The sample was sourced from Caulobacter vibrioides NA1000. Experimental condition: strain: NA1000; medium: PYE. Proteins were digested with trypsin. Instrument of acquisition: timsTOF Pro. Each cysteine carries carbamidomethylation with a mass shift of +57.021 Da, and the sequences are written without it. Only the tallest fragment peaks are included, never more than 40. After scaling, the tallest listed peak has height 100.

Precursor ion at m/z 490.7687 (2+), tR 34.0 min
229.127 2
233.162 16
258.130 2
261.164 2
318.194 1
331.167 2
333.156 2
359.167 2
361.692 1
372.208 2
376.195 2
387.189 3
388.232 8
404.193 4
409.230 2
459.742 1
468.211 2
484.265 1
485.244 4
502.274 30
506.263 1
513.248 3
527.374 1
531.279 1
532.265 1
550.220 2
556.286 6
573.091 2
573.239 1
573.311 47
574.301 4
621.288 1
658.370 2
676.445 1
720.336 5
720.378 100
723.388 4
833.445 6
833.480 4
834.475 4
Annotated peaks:
  229.13 y2-NH3
  233.16 a2
  261.16 b2
  333.16 internal FAN
  388.23 y4
  404.19 internal FANA
  485.24 y5-NH3
  502.27 y5
  556.29 y6-NH3
  573.31 y6
  720.38 y7
Peptide call: FLFANAAAR
Assignment confidence: 99%
Modified residues: none
Molecular formula: C46H69N13O11
Calculated mass: 979.5240 Da
Mass error: -1.1 ppm
Bonds covered: 4 of 8
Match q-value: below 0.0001
Source protein: histidine kinase (phoR, A0A0H3C6G0)
Taxon: Caulobacter vibrioides